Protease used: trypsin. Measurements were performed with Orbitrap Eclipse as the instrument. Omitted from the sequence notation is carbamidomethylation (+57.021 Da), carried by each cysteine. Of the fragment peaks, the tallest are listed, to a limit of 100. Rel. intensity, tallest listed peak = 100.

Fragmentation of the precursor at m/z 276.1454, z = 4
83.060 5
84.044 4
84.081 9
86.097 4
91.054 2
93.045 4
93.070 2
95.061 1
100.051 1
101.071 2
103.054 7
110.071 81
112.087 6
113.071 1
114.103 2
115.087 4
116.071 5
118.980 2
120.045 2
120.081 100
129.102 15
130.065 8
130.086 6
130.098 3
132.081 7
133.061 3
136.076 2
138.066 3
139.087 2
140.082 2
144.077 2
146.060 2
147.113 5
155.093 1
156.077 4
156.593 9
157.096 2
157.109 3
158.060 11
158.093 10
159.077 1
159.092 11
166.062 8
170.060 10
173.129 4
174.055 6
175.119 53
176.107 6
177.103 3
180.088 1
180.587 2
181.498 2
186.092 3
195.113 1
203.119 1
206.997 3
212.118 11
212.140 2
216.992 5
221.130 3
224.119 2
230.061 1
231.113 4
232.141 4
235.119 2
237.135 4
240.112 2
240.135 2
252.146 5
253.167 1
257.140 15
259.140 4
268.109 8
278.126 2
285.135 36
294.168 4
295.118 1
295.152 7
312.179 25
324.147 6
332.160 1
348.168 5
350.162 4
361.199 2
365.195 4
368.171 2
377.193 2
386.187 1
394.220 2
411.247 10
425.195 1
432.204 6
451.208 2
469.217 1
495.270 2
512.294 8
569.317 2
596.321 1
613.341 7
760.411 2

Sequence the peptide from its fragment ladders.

The precursor is at m/z 276.1454, its charge is 4+, and its neutral mass is 1100.552 Da.

y-ion ladder, read starting at the C-terminus, from H2O plus a proton (19.018):
y1 175.119: +156.101 = R
y2 312.179: +137.060 = H
y3 411.247: +99.068 = V
y4 512.294: +101.047 = T
y5 613.341: +101.047 = T
y6 760.411: +147.070 = F
Remaining mass between the last y ion and MH+: 341.15 = a gap that this step does not resolve

Partial sequence: [341.15]FTTVHR.

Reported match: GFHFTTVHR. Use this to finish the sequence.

GFH accounts for the 341.15 gap (calc. 341.149).
Total: 1100.552 Da calculated, 1100.552 Da from the precursor.

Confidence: very strong, 99%
Fragment ions: y1 175.12; y2 312.18; y2^2+ 156.59; y3 411.25; y4 512.29; y5 613.34; y6 760.41; y1-H2O 157.11; y1-NH3 158.09; y2-H2O 294.17; y2-NH3 295.15; y3-NH3 394.22; y4-NH3 495.27; y5-NH3 596.32; b3-H2O 324.15; a2 177.10; internal VH 237.14; internal FH-CO 257.14; internal FH 285.14; internal FHF 432.20; immonium H 110.07; immonium R-NH3 112.09; immonium F 120.08; y2^2+ isotope 157.10